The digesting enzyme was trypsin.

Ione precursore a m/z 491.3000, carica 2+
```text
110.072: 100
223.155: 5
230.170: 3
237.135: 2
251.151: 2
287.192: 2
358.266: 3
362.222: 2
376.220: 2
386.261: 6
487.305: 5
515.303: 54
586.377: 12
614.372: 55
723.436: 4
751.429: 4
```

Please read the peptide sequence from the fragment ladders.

The neutral mass of the precursor (m/z 491.3000, 2+) is 980.585 Da.

b-ion ladder, read starting at the N-terminus, from a single proton (1.007):
b1 287.192: +286.185 = G with the terminal +229.16
b2 386.261: +99.069 = V
b3 515.303: +129.042 = E
b4 614.372: +99.069 = V
b5 751.429: +137.057 = H
Subtracting water and the last b ion from MH+: 212.15 = possibly L/I + V

Result: [+229.1629]-GVEVH<212.15>, incomplete where a mass is shown.

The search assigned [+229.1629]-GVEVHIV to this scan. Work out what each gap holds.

212.15 = IV (calculated 212.152)
Total: 980.586 Da calculated, 980.585 Da from the precursor.

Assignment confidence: probable, 95%
Ion assignments: b1 +[+229.1629]-G = 287.192, b2 +V = 386.261, b3 +E = 515.303, b4 +V = 614.372, b5 +H = 751.429, b5 2+ = 376.220, a2 = 358.266, a3 = 487.305, a4 = 586.377, a5 = 723.436, int(HI-CO) = 223.155, int(VH) = 237.135, int(HI) = 251.151, Imm-H = 110.072, intact tag = 230.170